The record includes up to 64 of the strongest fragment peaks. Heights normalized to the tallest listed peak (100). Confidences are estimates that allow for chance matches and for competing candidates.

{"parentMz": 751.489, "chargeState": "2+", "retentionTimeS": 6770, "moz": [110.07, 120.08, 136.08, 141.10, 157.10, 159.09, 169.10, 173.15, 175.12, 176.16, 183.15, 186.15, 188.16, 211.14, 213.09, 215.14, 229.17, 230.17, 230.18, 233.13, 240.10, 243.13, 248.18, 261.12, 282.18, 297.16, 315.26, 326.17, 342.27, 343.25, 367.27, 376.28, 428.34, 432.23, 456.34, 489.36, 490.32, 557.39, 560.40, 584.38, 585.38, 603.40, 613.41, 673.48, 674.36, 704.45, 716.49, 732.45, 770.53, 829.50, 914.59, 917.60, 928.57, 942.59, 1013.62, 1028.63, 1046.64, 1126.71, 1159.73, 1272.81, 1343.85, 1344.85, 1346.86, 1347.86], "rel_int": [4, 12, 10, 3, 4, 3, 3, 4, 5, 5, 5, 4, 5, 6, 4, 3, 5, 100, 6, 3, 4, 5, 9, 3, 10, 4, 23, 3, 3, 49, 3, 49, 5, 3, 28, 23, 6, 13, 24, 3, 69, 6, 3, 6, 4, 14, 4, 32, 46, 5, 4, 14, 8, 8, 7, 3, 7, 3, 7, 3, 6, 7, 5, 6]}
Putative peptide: (+229.16)-LLEFPLALK(+229.16)
Confidence: 99%
Calculated monoisotopic mass: 1500.9685 Da
Share of listed intensity explained: 78%
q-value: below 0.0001
From protein: Stress-induced-phosphoprotein 1 (STIP1, F7E1X2)
Residues: 407-415
Organism: Equus caballus
Order taken from the database: none
Peak labels: {"intact tag": 230.17, "b3": 585.38, "y1": 376.28, "b1": 343.25, "y5": 770.53, "b4": 732.45, "b2": 456.34, "y3": 560.40, "y2": 489.36, "a1": 315.26, "a4": 704.45, "y6": 917.60, "a3": 557.39, "F immonium": 120.08, "int PLA": 282.18, "b6": 942.59, "b7": 1013.62, "y8": 1159.73, "y7": 1046.64, "y4": 673.48, "int PL": 211.14, "int PL-CO": 183.15, "b5": 829.50, "a2": 428.34, "int LE": 243.13, "a6": 914.59, "b8": 1126.71, "y7-H2O": 1028.63, "int LE-CO": 215.14}

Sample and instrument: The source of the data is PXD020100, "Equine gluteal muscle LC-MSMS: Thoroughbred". organism=Equus caballus. The sample: strain: Thoroughbred; material: gluteus medius muscle; mixed groups: 5 RER-susceptible and 5 control horses in one TMT11 multiplex. The enzyme used for digestion was trypsin. Acquisition was done on Q Exactive HF.